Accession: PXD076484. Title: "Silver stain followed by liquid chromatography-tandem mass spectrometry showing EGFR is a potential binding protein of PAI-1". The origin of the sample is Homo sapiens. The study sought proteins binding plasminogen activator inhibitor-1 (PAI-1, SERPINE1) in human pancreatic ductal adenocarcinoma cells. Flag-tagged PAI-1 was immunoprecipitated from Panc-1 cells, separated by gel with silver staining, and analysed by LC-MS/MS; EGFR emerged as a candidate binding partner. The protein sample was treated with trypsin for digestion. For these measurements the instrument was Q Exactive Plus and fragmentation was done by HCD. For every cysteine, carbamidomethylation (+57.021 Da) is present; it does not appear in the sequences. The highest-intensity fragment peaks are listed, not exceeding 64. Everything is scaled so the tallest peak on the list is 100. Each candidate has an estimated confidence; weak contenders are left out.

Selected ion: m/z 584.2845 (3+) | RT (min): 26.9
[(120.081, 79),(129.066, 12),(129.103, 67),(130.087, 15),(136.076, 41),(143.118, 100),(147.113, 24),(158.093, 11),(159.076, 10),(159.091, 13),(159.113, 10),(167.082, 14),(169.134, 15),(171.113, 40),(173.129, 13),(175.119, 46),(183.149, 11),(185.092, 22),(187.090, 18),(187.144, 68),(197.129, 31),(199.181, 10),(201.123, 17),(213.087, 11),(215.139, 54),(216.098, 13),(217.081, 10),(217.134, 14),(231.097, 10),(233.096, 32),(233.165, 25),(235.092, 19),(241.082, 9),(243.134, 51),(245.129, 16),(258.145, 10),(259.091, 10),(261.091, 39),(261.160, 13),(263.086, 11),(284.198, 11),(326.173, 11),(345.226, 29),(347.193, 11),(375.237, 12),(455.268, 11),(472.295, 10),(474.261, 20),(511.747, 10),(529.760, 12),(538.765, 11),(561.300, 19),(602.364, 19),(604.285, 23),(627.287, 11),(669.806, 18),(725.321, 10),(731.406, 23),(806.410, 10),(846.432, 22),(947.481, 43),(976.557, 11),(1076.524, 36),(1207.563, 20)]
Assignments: 175.12 = y1, 345.23 = y3, 602.36 = y5, 731.41 = y6, 846.43 = y7, 947.48 = y8, 1076.52 = y9, 538.77 = y9(2+), 1207.56 = y10, 604.29 = y10(2+), 669.81 = y11(2+), 171.11 = b2, 284.20 = b3, 158.09 = y1-NH3, 529.76 = y9-H2O(2+), 725.32 = y12-H2O(2+), 143.12 = a2
Rank 1: GLLEMMETDEKEGLR (0.99)
PTMs: none | Precursor mass error: +2.3 ppm | Share of listed intensity explained: 33% | Bond coverage: 11 of 14 | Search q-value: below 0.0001 | Protein's organism: Homo sapiens